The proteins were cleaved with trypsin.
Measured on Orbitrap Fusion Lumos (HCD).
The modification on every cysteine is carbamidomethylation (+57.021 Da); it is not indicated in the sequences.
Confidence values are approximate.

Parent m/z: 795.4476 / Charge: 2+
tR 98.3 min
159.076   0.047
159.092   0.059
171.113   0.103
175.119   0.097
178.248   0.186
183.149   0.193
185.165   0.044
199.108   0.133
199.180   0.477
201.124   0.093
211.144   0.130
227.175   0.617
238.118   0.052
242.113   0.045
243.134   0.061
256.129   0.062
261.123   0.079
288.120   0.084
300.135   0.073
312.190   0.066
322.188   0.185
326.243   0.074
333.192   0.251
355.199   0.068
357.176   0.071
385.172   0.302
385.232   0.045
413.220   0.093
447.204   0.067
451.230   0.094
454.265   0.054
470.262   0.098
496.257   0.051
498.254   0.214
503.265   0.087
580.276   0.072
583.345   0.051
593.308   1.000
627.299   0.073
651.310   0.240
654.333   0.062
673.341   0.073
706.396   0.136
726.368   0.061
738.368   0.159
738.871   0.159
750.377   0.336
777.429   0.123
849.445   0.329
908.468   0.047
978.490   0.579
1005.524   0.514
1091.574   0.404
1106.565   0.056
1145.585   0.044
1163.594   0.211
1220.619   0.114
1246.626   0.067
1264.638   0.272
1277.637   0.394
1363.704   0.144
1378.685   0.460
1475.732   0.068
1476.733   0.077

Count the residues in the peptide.
14 residues.

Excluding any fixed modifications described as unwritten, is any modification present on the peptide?
No reportable modification.

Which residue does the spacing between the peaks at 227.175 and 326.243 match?
The separation is 99.068, consistent with valine (V) at residue mass 99.068.

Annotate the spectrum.
mz,ion
159.092,W immonium
199.180,a2
227.175,b2
238.118,internal-GTP-H2O
256.129,internal-GTP
300.135,internal-PMA
326.243,b3
333.192,y2
357.176,internal-TGTP
413.220,internal-PMAL
447.204,internal-PYW
496.257,y3
503.265,y8^2+
593.308,y4
673.341,internal-PMALPY
706.396,y5
777.429,y6
908.468,y7
1005.524,y8
1106.565,y9
1145.585,y10-H2O
1163.594,y10
1246.626,y11-H2O
1264.638,y11
1363.704,y12

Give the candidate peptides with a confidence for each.
ILVTGTPMALPYWK
Estimated probability: 90%
Probably mixed in: LPTGEIEVVAEEFR, charge 2, m/z 794.92; its peaks: y1 175.119, b2 211.144, b3 312.190, y2 322.188, y3 451.230, b5 498.254, y4 580.276, y5 651.310, y6 750.377, y7 849.445, y8 978.490, y9 1091.574, y10 1220.619, y11 1277.637, y12 1378.685, y13 1475.732